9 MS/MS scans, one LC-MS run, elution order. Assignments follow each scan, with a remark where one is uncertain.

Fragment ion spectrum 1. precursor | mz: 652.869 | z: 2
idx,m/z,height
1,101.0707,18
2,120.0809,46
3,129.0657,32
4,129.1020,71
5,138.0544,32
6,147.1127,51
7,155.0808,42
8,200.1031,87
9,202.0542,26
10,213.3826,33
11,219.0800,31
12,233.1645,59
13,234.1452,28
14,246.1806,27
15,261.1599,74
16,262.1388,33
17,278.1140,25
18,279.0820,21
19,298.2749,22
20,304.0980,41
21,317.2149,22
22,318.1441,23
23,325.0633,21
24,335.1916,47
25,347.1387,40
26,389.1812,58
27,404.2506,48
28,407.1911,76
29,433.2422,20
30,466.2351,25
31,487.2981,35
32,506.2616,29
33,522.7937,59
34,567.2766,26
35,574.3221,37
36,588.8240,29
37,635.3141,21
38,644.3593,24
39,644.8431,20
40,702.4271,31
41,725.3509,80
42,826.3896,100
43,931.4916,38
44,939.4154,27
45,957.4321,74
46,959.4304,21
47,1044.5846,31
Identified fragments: 261.1599 (b2); 129.1020 (y1-18); 522.7937 (y9^2); 233.1645 (a2); 147.1127 (y1); 120.0809 (immonium F); 931.4916 (y8); 487.2981 (y4); 702.4271 (y6); 1044.5846 (y9); 644.3593 (precursor-17^2)
Peptide candidates:
1. FLLNDKSPSRK - 0.99

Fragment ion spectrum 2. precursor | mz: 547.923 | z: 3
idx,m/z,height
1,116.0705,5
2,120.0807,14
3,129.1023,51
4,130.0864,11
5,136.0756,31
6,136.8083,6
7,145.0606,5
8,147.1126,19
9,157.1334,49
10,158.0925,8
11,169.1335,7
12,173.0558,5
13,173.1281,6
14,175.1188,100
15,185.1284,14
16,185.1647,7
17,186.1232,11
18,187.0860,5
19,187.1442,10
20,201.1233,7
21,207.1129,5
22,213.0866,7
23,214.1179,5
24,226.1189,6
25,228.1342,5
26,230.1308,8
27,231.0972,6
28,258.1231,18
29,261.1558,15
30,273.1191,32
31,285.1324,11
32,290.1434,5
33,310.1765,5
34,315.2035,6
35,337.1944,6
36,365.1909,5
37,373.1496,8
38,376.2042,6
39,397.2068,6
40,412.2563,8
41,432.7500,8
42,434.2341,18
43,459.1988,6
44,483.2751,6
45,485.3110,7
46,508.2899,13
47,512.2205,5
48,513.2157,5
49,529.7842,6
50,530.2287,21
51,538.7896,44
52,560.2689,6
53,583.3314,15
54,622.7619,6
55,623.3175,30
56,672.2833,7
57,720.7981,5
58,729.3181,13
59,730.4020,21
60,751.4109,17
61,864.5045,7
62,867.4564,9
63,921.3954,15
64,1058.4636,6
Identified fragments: 129.1023 (y1-18); 157.1334 (a2); 147.1126 (y1); 261.1558 (y2); 921.3954 (y8); 185.1284 (b2); 729.3181 (y13^2); 130.0864 (y1-17); 1058.4636 (y9); 622.7619 (y11^2)
Peptide candidates:
1. ALNVDAHGLDEMDNK - 0.90

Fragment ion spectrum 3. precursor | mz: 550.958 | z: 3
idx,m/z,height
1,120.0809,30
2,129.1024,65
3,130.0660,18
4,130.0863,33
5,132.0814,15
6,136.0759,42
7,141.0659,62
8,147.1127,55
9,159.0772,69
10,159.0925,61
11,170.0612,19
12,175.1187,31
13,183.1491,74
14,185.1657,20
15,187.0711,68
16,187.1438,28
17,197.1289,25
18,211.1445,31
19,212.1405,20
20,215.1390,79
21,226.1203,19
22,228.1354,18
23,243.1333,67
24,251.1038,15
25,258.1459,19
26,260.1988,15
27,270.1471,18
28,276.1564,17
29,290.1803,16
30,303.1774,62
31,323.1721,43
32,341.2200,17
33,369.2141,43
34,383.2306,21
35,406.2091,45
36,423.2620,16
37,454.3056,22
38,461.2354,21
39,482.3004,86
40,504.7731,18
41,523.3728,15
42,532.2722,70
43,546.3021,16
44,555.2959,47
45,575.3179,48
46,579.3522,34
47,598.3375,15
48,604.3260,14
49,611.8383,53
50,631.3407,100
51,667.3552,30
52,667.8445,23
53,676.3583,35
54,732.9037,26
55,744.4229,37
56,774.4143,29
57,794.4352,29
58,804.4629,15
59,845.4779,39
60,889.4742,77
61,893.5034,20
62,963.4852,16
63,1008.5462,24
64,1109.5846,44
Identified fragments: 159.0772 (a2); 187.0711 (b2); 129.1024 (y1-18); 147.1127 (y1); 611.8383 (y10^2); 555.2959 (y9^2); 1109.5846 (y9); 136.0759 (immonium Y); 676.3583 (y11^2); 130.0863 (y1-17); 667.3552 (y11-18^2); 794.4352 (y6); 732.9037 (y12^2); 1008.5462 (y8); 667.8445 (y11-17^2); 893.5034 (y7); 504.7731 (y8^2); 423.2620 (y3); 260.1988 (y2)
Peptide candidates:
1. GELEITDVNKEYLK - 0.99
Likely interfering peptide: LPTAVPPQTLVANAEK/3 at m/z 550.31, with 211.1445 (b2); 276.1564 (y2); 383.2306 (b4); 461.2354 (y4); 482.3004 (b5); 532.2722 (y5); 579.3522 (b6); 631.3407 (y6); 744.4229 (y7); 804.4629 (b8); 845.4779 (y8)

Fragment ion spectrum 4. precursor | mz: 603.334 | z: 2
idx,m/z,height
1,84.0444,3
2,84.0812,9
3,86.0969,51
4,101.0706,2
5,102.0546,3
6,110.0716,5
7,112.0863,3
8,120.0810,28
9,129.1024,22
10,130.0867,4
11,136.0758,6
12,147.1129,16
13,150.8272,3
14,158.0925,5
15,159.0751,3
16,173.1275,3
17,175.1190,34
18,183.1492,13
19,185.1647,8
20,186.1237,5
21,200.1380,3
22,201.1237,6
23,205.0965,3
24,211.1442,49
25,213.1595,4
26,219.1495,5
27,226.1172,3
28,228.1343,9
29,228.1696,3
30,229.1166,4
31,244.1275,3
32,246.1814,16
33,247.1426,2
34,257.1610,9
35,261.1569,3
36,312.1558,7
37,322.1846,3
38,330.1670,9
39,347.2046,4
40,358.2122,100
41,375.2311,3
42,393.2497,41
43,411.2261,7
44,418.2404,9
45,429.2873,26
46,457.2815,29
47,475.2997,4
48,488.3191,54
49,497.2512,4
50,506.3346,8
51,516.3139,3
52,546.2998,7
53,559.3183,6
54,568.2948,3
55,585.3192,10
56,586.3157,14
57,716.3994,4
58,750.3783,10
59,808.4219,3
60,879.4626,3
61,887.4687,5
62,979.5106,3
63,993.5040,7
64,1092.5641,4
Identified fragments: 86.0969 (immonium L/I); 175.1190 (y1); 120.0810 (immonium F); 228.1343 (b2); 158.0925 (y1-17); 1092.5641 (y10); 879.4626 (y8); 322.1846 (y6-18^2); 200.1380 (a2); 808.4219 (y7); 112.0863 (immonium R-17)
Peptide candidates:
1. LNVAFNLTASR - 0.60

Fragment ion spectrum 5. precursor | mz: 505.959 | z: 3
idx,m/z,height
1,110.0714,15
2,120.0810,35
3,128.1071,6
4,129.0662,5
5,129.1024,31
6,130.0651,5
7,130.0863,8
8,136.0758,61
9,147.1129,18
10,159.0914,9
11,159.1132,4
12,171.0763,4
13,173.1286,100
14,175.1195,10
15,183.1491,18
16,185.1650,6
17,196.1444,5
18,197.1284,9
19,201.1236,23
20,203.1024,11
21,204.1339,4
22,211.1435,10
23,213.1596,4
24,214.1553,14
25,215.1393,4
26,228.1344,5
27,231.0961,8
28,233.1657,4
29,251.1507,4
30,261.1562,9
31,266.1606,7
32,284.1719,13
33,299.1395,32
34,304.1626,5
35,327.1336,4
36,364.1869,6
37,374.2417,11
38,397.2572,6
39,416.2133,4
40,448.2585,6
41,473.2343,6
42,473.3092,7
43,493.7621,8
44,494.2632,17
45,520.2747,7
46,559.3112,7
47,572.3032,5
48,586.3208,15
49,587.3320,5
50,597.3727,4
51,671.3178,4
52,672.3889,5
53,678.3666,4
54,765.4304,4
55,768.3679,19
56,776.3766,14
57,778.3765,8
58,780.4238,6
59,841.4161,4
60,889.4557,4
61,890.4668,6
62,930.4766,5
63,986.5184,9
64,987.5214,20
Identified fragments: 129.1024 (y1-18); 147.1129 (y1); 374.2417 (y3); 261.1562 (y2); 130.0863 (y1-17); 473.3092 (y4); 559.3112 (b5); 930.4766 (b8); 672.3889 (b6)
Peptide candidates:
1. KSLTELEELVINK - 0.90

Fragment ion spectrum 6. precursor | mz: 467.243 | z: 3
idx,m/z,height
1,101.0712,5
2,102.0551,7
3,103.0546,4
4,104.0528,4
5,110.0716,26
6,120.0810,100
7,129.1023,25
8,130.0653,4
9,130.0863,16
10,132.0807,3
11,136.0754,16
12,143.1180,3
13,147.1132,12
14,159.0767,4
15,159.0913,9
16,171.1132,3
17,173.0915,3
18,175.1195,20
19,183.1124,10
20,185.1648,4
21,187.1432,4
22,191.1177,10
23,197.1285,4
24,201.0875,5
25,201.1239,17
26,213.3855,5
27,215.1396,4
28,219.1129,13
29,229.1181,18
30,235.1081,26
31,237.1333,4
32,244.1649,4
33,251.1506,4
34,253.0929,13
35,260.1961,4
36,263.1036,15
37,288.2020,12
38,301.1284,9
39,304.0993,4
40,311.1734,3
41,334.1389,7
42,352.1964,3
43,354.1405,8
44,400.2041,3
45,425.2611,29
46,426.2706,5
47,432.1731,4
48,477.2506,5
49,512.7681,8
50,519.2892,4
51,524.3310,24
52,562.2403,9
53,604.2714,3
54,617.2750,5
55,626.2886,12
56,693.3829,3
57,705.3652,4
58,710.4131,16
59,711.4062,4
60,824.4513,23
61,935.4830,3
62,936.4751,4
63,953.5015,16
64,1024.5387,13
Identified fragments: 120.0810 (immonium F); 425.2611 (y3); 235.1081 (internal DF-28); 110.0716 (immonium H); 524.3310 (y4); 824.4513 (y6); 175.1195 (y1); 229.1181 (b2); 201.1239 (a2); 953.5015 (y7); 710.4131 (y5); 263.1036 (internal DF); 219.1129 (internal FA); 1024.5387 (y8); 288.2020 (y2); 191.1177 (internal FA-28); 301.1284 (internal NW); 159.0913 (immonium W); 512.7681 (y8^2); 102.0551 (immonium E); 334.1389 (internal DFA); 201.0875 (internal AE); 477.2506 (y7^2); 936.4751 (y7-17); 251.1506 (internal HL); 237.1333 (internal VH); 935.4830 (y7-18); 173.0915 (internal AE-28); 693.3829 (y5-17)
Peptide candidates:
1. IDFAENWVHLR - 0.99

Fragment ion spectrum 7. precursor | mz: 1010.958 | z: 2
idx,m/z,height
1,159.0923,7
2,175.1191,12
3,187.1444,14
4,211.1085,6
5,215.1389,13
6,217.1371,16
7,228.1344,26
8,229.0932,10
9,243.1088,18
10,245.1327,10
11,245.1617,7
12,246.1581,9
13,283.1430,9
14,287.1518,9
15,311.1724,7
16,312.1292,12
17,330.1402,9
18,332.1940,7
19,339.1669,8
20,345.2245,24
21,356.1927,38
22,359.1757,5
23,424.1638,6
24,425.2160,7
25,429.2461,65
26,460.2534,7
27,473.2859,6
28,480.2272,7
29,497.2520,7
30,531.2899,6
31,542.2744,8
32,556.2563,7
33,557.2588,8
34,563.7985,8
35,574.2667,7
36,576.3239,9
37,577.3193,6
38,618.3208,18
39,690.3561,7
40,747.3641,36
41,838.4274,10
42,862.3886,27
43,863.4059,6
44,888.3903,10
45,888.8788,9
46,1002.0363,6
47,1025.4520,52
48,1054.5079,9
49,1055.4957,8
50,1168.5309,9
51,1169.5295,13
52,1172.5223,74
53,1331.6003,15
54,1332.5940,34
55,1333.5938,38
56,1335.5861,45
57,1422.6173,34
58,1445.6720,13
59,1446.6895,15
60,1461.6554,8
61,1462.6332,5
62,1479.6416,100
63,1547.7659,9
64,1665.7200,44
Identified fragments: 1479.6416 (y13); 1172.5223 (y10); 1025.4520 (y9); 1335.5861 (y11); 1665.7200 (y14); 356.1927 (b3); 747.3641 (y7); 1422.6173 (y12); 862.3886 (y8); 228.1344 (b2); 345.2245 (y3); 243.1088 (internal NQ); 618.3208 (y6); 175.1191 (y1); 888.3903 (y15-18^2); 246.1581 (y2); 888.8788 (y15-17^2); 339.1669 (b3-17); 542.2744 (b4); 460.2534 (y4); 159.0923 (immonium W); 211.1085 (b2-17); 531.2899 (y5)
Peptide candidates:
1. LNQWGSYFYDESADVAR - 0.99
Likely interfering peptide: MLNNTIYDTDFNFPGQK/2 at m/z 1009.47, with 245.1327 (b2); 332.1940 (y3); 359.1757 (b3); 429.2461 (y4); 574.2667 (b5); 690.3561 (y6); 1168.5309 (y10)

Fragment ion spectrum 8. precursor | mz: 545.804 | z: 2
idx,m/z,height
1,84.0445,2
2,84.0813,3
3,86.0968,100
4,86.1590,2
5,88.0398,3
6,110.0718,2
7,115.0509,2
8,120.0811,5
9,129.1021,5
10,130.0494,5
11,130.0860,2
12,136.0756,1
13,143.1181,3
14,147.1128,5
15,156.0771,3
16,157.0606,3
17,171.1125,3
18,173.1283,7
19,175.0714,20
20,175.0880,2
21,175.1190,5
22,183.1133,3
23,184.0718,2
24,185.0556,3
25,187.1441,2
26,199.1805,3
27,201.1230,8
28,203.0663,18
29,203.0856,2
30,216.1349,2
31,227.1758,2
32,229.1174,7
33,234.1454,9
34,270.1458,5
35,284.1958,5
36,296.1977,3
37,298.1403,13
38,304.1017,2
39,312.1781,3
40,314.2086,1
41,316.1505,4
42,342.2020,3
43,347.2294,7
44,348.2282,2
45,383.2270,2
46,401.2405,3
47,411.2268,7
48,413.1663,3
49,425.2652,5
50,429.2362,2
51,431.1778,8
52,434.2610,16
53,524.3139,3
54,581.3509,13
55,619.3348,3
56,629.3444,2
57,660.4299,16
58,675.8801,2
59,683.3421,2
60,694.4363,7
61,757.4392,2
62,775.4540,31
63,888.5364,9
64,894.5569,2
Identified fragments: 86.0968 (immonium L/I); 775.4540 (y7); 175.0714 (a2); 203.0663 (b2); 660.4299 (y6); 434.2610 (y4); 298.1403 (b3-18); 234.1454 (y2); 888.5364 (y8); 201.1230 (internal SL); 431.1778 (b4); 347.2294 (y3); 173.1283 (internal SL-28); 229.1174 (internal LD); 147.1128 (y1); 129.1021 (y1-18); 316.1505 (b3); 296.1977 (internal ILS-18); 185.0556 (b2-18); 342.2020 (internal LDI); 88.0398 (a1); 84.0813 (immonium K-17); 199.1805 (internal IL-28); 183.1133 (internal SL-18); 401.2405 (internal LSLS); 413.1663 (b4-18); 429.2362 (internal SLDI); 130.0860 (y1-17); 216.1349 (y2-18); 757.4392 (y7-18); 227.1758 (internal IL); 314.2086 (internal ILS)
Peptide candidates:
1. DSLDILSLSK - 0.99
Likely interfering peptide: LGILGGGGDSLIGVLHR/3 at m/z 545.32, with 171.1125 (b2); 175.1190 (y1); 284.1958 (b3); 312.1781 (y2); 425.2652 (y3); 581.3509 (y5); 694.4363 (y6); 894.5569 (y8)

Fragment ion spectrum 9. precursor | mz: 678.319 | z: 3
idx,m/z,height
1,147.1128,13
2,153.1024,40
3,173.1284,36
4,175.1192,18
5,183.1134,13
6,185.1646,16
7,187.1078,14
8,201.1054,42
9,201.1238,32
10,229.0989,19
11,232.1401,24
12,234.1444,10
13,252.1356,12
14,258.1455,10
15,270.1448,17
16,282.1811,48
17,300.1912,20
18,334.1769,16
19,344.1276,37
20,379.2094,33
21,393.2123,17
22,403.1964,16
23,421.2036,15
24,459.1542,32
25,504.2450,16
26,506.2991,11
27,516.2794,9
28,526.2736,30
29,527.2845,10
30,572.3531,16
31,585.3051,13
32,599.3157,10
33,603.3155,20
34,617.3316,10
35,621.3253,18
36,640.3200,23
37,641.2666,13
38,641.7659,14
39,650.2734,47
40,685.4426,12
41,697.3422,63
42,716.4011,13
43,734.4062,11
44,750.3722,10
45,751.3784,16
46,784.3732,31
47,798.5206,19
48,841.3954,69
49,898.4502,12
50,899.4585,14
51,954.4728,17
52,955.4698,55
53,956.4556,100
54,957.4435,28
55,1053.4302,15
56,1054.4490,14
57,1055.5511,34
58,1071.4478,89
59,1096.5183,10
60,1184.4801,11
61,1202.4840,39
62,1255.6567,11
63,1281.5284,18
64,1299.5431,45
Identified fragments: 1071.4478 (y10); 841.3954 (y8); 697.3422 (y6); 650.2734 (y12^2); 1299.5431 (y12); 201.1054 (internal PM-28); 1202.4840 (y11); 344.1276 (internal PMD); 173.1284 (a2); 379.2094 (y3); 201.1238 (b2); 459.1542 (internal PMDD); 784.3732 (y7); 526.2736 (y4); 232.1401 (y2); 640.3200 (y5); 603.3155 (b6-18); 229.0989 (internal PM); 621.3253 (b6); 175.1192 (y1); 1281.5284 (y12-18); 270.1448 (b3-18); 334.1769 (internal LGY); 1053.4302 (y10-18); 421.2036 (y8^2); 641.7659 (y12-17^2); 183.1134 (b2-18); 716.4011 (b7-18); 641.2666 (y12-18^2); 734.4062 (b7); 1184.4801 (y11-18); 258.1455 (internal SLG)
Peptide candidates:
1. VTSLGYIPMDDGSGNFFGR - 0.99

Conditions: Taxonomy: Maribacter sp. MAR_2009_72. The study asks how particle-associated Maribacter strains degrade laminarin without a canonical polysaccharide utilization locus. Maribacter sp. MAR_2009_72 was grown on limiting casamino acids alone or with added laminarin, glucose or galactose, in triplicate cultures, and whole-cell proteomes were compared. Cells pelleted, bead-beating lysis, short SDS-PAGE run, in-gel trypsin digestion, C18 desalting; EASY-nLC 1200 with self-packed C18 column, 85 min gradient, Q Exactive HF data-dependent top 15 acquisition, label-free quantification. Enzyme used for proteolysis: trypsin. Spectra from Q Exactive HF, fragmentation method HCD.